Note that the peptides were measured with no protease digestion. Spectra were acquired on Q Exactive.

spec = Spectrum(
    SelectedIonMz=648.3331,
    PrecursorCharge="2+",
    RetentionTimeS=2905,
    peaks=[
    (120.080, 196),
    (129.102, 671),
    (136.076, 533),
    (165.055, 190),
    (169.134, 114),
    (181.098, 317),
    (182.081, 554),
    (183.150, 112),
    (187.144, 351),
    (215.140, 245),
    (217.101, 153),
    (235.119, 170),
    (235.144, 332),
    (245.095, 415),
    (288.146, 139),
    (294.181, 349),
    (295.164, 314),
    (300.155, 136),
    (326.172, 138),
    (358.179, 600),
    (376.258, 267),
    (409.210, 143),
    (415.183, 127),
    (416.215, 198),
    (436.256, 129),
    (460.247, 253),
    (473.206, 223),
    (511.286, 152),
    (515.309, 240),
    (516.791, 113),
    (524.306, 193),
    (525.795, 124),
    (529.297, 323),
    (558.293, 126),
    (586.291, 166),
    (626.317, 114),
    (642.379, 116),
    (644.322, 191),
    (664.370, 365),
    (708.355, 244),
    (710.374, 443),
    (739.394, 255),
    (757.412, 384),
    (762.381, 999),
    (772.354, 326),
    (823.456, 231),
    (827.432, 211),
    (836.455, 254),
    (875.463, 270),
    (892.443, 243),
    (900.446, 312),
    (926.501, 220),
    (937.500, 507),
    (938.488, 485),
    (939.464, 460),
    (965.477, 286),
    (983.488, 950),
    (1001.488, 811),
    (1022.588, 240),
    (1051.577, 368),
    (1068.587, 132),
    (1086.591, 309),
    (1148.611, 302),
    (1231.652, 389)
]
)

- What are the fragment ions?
  136.076: imm. Y, 181.098: b2-CH4SO, 182.081: y1, 217.101: a2, 245.095: b2, 294.181: b3-CH4SO, 295.164: y2, 300.155: int. LGE, 326.172: int. PID, 358.179: b3, 409.210: b4-CH4SO, 415.183: int. DLGE, 416.215: int. GEKT, 473.206: b4, 524.306: y4, 558.293: a5, 586.291: b5, 708.355: b7-CH4SO, 710.374: y6, 772.354: b7, 823.456: y7, 836.455: b8-CH4SO, 900.446: b8, 937.500: b9-CH4SO, 938.488: y8, 983.488: b9-H2O, 1001.488: b9, 1051.577: y9, 1148.611: y10

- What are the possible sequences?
  M[Oxidation]PIDLGEKTIY
Posterior probability: 99%
Alternative assignments: none found

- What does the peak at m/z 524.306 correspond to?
  Peak m/z 524.306 -> y4: the last 4 residues (KTIY), charge 1+.

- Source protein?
  Intermembrane lipid transfer protein VPS13A (VPS13A, Q96RL7), residues 2477 to 2487.

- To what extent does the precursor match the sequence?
  The calculated m/z comes out at 648.3312, for an error of +2.9 ppm.